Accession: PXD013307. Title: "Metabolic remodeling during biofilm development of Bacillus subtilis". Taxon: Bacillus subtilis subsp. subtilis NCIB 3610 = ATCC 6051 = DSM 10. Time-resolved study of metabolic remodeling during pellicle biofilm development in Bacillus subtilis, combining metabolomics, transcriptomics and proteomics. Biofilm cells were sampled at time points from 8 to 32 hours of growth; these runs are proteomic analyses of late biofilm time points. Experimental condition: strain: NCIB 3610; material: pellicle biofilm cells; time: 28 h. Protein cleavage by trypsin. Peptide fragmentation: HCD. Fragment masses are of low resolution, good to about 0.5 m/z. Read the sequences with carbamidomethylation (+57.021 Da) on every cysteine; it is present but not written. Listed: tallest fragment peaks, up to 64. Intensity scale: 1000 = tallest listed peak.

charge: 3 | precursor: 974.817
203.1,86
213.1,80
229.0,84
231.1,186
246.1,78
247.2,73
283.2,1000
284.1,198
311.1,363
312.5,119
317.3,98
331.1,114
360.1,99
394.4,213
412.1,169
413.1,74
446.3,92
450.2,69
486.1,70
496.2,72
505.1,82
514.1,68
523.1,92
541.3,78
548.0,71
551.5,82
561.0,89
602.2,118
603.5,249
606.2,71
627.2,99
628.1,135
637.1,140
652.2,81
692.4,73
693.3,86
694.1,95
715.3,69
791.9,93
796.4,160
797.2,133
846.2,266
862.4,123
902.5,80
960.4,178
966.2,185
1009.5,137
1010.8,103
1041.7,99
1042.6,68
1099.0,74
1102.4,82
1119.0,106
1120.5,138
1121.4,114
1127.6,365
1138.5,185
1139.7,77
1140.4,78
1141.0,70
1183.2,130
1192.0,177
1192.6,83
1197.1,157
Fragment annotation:
y(3) 331.1
y(4) 446.3
y(5) 602.2
y(6) 715.3
y(7) 862.4
y(8) 1009.5
y(10) 2+ 603.5
y(14) 2+ 796.4
y(15) 2+ 846.2
y(16) 2+ 902.5
y(17) 2+ 960.4
y(18) 2+ 1041.7
y(19) 2+ 1099.0
y(20) 2+ 1127.6
y(21) 2+ 1192.0
b(2) 311.1
b(3) 412.1
b(4) 541.3
b(4)-H2O 523.1
b(5)-H2O 652.2
b(9)-NH3 1102.4
a(2) 283.2
Leading candidate: FYTEEGNYDIVGNNTPVFFIRDAIK, 0.99
Modifications: none; Formula: C135H196N32O41; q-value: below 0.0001; Protein: Vegetative catalase (katA, P26901); Protein positions: 115-139; Taxon: Bacillus subtilis; Precursor neutral mass: 2921.429 Da; Order not shown by the fragments: F1-Y2, G12-T15, P16-V17, A23-K25